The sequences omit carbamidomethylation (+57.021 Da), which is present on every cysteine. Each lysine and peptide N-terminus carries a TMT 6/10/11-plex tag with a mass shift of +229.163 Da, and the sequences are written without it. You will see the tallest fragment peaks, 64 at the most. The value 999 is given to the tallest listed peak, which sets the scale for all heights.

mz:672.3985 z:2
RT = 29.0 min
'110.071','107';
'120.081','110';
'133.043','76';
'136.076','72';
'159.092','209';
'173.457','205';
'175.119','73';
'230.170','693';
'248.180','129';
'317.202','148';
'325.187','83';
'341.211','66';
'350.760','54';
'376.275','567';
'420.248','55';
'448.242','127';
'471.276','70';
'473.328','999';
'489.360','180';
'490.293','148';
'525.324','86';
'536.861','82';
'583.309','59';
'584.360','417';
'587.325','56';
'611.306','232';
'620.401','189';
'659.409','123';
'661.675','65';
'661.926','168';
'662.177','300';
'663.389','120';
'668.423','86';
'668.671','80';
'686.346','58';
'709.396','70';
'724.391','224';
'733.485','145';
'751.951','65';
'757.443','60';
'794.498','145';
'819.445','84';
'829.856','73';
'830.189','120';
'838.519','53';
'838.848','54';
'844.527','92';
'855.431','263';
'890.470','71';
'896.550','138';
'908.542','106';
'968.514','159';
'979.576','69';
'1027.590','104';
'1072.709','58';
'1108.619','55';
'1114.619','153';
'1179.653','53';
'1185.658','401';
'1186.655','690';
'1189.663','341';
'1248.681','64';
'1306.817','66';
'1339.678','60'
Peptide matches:
1) SMYLMIK, probability 0.99
Elemental formula: C56[13C]8H108N10[15N]2O14S2; Calculated mass: 1342.7758 Da; Mass error: +4.9 ppm; Explained intensity: 34%; Bonds covered: 6 of 6; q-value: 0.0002; Organism: Homo sapiens; Neutral mass: 1342.782 Da
Annotated peaks: 230.17 tag ion | 376.28 y1 | 855.43 b5 | 611.31 b3 | 724.39 b4 | 620.40 y3 | 489.36 y2 | 968.51 b6 | 317.20 b1 | 733.49 y4 | 896.55 y5 | 448.24 b2 | 663.39 prec-H2O++ | 1027.59 y6 | 136.08 Imm-Y | 583.31 a3 | 420.25 a2

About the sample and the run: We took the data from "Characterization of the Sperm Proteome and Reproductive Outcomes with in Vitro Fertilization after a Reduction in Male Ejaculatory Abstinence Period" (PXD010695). The sample is from Homo sapiens. Digested with trypsin. The measurements used Orbitrap Fusion as the mass spectrometer and HCD for fragmentation.